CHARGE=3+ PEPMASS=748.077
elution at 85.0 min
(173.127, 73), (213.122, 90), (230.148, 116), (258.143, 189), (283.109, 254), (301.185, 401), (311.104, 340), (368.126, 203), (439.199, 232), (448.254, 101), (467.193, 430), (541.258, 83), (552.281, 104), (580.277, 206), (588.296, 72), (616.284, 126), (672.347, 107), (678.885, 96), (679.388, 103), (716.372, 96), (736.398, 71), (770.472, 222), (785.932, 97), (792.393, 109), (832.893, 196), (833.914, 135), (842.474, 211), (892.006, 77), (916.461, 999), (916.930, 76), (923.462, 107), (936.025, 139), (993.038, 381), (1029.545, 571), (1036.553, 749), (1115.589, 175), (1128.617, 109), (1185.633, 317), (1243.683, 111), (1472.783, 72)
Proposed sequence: (cam)-ISDSVLVDIKDTEPLIQTAK (0.65)
Precursor neutral mass: 2241.209 Da
Fragment ions:
(173.127, 73) (?), (213.122, 90) (?), (230.148, 116) (a2), (258.143, 189) (b2), (283.109, 254) (?), (301.185, 401) (y3-H2O), (311.104, 340) (?), (368.126, 203) (?), (439.199, 232) (?), (448.254, 101) (?), (467.193, 430) (?), (541.258, 83) (b5-H2O), (552.281, 104) (?), (580.277, 206) (?), (588.296, 72) (?), (616.284, 126) (?), (672.347, 107) (b6), (678.885, 96) (y12^2), (679.388, 103) (y12^2+i), (716.372, 96) (?), (736.398, 71) (y13^2), (770.472, 222) (y7), (785.932, 97) (y14^2), (792.393, 109) (?), (832.893, 196) (?), (833.914, 135) (?), (842.474, 211) (y15^2), (892.006, 77) (y16^2), (916.461, 999) (?), (916.930, 76) (?), (923.462, 107) (?), (936.025, 139) (?), (993.038, 381) (y18^2), (1029.545, 571) (?), (1036.553, 749) (y19^2), (1115.589, 175) (y10), (1128.617, 109) (?), (1185.633, 317) (?), (1243.683, 111) (y11), (1472.783, 72) (?)

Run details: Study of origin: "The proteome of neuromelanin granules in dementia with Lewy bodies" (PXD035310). Sample organism: Homo sapiens. The proteins underwent trypsin digestion. Acquisition: HCD on Orbitrap Fusion Lumos.